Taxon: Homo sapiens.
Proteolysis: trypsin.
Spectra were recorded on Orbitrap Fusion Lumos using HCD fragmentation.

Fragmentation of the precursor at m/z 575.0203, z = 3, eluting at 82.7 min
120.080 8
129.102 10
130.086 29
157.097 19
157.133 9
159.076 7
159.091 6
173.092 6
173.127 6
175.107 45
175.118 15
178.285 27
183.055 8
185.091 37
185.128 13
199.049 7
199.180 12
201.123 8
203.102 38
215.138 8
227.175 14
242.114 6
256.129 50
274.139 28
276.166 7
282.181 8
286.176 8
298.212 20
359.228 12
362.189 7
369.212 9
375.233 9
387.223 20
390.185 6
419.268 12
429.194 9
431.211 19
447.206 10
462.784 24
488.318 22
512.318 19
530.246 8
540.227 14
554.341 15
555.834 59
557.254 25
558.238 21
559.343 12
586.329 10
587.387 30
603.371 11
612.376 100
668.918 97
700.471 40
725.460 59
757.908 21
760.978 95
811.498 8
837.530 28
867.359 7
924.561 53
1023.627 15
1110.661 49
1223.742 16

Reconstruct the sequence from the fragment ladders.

The precursor, m/z 575.0203 with charge state 3+, has neutral mass 1722.039 Da.

The y ladder begins at 19.018 (water plus a proton) and is read from the C-terminus:
y1 175.118: +156.100 = R
y2 276.166: +101.048 = T
y3 375.233: +99.067 = V
y4 488.318: +113.085 = L/I
y5 587.387: +99.069 = V
y6 700.471: +113.084 = L/I
y7 837.530: +137.059 = H
y8 924.561: +87.031 = S
y9 1023.627: +99.066 = V
y10 1110.661: +87.034 = S
y11 1223.742: +113.081 = L/I
MH+ exceeds the last y ion by 499.30, corresponding to an unread stretch

Starting from a proton (1.007), the b series reads from the N-terminus:
b2 203.102: +202.095 = perhaps A + M, or T + T (order unknown)
b3 274.139: +71.037 = A
b4 387.223: +113.084 = L/I

Across the two ladders, b 387.223 to the complement of y 1223.742: 113.09 = L/I

Reading, N- to C-terminus: (202.095 Da)ALLLSVSHLVLVTR (unresolved stretches are given as masses). L = Leu or Ile.

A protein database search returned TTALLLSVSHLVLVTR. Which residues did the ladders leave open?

TT accounts for the 202.095 gap (calc. 202.095).
Whole peptide: calculated 1722.040 Da, measured 1722.039.

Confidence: secure
Marked peaks: 175.118 -> y1 +R, 276.166 -> y2 +T, 375.233 -> y3 +V, 488.318 -> y4 +L, 587.387 -> y5 +V, 700.471 -> y6 +L, 837.530 -> y7 +H, 419.268 -> y7^2, 924.561 -> y8 +S, 462.784 -> y8^2, 1023.627 -> y9 +V, 512.318 -> y9^2, 1110.661 -> y10 +S, 555.834 -> y10^2, 1223.742 -> y11 +L, 612.376 -> y11^2, 668.918 -> y12^2 +L, 725.460 -> y13^2 +L, 760.978 -> y14^2 +A, 811.498 -> y15^2 +T, 203.102 -> b2 +TT, 274.139 -> b3 +A, 387.223 -> b4 +L, 603.371 -> y11-H2O^2, 185.091 -> b2-H2O, 256.129 -> b3-H2O, 369.212 -> b4-H2O, 175.107 -> a2, 359.228 -> a4, 157.133 -> internal AL-CO, 173.092 -> internal TA, 173.127 -> internal LS-CO, 185.128 -> internal AL, 199.180 -> internal LL-CO, 201.123 -> internal LS, 227.175 -> internal LL, 286.176 -> internal TAL, 298.212 -> internal ALL